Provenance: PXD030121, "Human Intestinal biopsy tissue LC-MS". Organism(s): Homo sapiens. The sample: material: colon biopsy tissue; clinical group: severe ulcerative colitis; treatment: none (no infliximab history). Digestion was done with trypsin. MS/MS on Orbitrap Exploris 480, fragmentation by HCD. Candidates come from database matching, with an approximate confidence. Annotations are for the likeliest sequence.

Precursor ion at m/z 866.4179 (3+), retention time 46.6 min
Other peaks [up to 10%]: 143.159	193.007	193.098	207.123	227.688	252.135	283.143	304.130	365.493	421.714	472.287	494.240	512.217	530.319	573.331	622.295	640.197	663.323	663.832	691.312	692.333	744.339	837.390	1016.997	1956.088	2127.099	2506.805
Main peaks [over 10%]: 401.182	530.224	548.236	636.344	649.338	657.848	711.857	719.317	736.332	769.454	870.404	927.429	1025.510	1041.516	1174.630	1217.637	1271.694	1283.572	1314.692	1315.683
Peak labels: 252.135 is internal PPG | 472.287 is y(4) | 494.240 is internal PPGAGN | 530.224 is b(5)-H2O | 548.236 is b(5) | 573.331 is y(5) | 649.338 is y(12)-NH3²⁺ | 657.848 is y(12)²⁺ | 769.454 is y(7) | 870.404 is b(9) | 927.429 is b(10) | 1016.997 is y(20)-NH3²⁺ | 1025.510 is y(20)²⁺ | 1217.637 is y(11) | 1283.572 is b(13) | 1314.692 is y(12)
Rank 1: EPGYTPPGAGNQNPPGMYPVTGPK(carb)K, outside chance; EPGYTPPGAGNQNPPGMYPVTGPKK(carb), outside chance
Too few site-determining ions to place the modification firmly.
Precursor neutral mass: 2596.232 Da